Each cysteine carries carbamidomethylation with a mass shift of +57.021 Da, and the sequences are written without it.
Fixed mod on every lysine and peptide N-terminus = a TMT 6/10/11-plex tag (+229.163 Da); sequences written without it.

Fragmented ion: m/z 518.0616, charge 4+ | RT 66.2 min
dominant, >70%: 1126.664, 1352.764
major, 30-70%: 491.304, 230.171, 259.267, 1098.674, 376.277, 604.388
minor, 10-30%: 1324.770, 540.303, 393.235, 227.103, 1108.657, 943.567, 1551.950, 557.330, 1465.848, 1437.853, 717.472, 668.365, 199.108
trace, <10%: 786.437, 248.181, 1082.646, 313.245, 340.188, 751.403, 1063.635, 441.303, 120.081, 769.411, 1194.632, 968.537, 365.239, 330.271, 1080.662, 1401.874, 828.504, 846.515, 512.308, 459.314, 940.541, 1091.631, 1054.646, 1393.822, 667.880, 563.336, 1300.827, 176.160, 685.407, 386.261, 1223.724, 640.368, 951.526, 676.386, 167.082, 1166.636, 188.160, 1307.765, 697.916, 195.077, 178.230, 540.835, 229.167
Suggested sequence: YFQTKPELLDK
Assignment confidence: almost certain, 99%
Modified residues: only the fixed ones | Error: -0.2 ppm | Share of listed intensity explained: 78% | Cleavages seen: 10 of 10 | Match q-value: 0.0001 | Source protein: ATP-dependent zinc metalloprotease FtsH (ftsH, P37476) | Residues: 464-474 | Protein's organism: Bacillus subtilis | Order taken from the database: none
Annotated peaks:
* 1126.664 = b5
* 1352.764 = b7
* 491.304 = y2
* 230.171 = intact tag
* 1098.674 = a5
* 376.277 = y1
* 604.388 = y3
* 1324.770 = a7
* 540.303 = b2
* 393.235 = b1
* 227.103 = internal-PE
* 1108.657 = b5-H2O
* 943.567 = y6
* 1465.848 = b8
* 1437.853 = a8
* 717.472 = y4
* 668.365 = b3
* 199.108 = internal-PE-CO
* 340.188 = internal-PEL
* 751.403 = b4-H2O
* 441.303 = internal-TK-H2O
* 120.081 = Imm-F
* 769.411 = b4
* 365.239 = a1
* 1401.874 = y8
* 828.504 = y5-H2O
* 846.515 = y5
* 512.308 = a2
* 459.314 = internal-TK
* 667.880 = b7-H2O²⁺
* 1300.827 = y7
* 685.407 = internal-TKPE
* 1223.724 = b6
* 640.368 = a3

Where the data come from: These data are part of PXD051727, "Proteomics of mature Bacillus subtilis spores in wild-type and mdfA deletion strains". Sample species: Bacillus subtilis PY79. The sample: strain: PY79; material: mature spores; extract: high pH reversed-phase peptide fraction; fraction: 6. The protein sample was treated with trypsin for digestion. Mass spectrometer used: Orbitrap Fusion.